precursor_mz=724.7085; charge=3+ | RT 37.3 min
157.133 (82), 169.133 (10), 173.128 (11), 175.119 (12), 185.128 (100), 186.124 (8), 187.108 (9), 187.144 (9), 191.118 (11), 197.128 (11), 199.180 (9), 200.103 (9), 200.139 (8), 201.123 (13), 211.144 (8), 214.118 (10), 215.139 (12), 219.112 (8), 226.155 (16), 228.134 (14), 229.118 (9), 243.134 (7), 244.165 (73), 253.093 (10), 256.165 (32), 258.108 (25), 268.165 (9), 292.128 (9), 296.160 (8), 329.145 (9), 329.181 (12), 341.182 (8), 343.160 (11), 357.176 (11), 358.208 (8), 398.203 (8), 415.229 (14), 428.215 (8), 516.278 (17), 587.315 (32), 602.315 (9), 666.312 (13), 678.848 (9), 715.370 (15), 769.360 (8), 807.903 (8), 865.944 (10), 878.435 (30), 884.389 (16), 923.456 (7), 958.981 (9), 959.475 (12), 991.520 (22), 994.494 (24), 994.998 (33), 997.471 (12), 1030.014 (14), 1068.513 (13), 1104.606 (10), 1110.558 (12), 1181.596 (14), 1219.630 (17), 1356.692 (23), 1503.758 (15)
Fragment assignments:
* 157.13 = a2
* 185.13 = b2
* 200.10 = internal QA
* 200.14 = internal VQ-CO
* 201.12 = internal DI-CO
* 214.12 = internal AAA
* 226.16 = y2-H2O
* 228.13 = internal VQ
* 229.12 = internal DI
* 244.17 = y2
* 253.09 = internal HD
* 256.17 = b3
* 258.11 = internal AAD
* 292.13 = internal YQ
* 329.15 = internal AAAD
* 341.18 = y3-NH3
* 343.16 = internal DVQ
* 357.18 = internal AADV
* 358.21 = y3
* 398.20 = y4-NH3
* 415.23 = y4
* 516.28 = y5
* 587.32 = y6
* 678.85 = y12 2+
* 715.37 = y7
* 807.90 = y14-NH3 2+
* 865.94 = y15 2+
* 878.44 = y8
* 923.46 = y16 2+
* 958.98 = y17 2+
* 959.48 = y17 2+ M+1
* 991.52 = y9
* 994.49 = y18 2+
* 995.00 = y18 2+ M+1
* 1030.01 = y19 2+
* 1068.51 = b10
* 1104.61 = y10
* 1181.60 = b11
* 1219.63 = y11
* 1356.69 = y12
* 1503.76 = y13
Likeliest peptide: IAAADVQFHDIIYQATGNPK
Confidence: 99%
Neutral mass: 2171.104 Da

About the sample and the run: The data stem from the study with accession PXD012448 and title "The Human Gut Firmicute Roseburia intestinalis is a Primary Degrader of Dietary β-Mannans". The analysed material came from Roseburia intestinalis L1-82. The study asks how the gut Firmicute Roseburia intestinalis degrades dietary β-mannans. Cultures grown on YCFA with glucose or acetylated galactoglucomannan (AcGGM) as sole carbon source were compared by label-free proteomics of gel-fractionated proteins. Conditions of this sample: strain: L1-82; genome: PRJNA30005; medium: YCFA with 0.5% glucose; time: mid-exponential phase. Enzyme used for proteolysis: trypsin. Acquisition details: instrument Q Exactive, fragmentation HCD.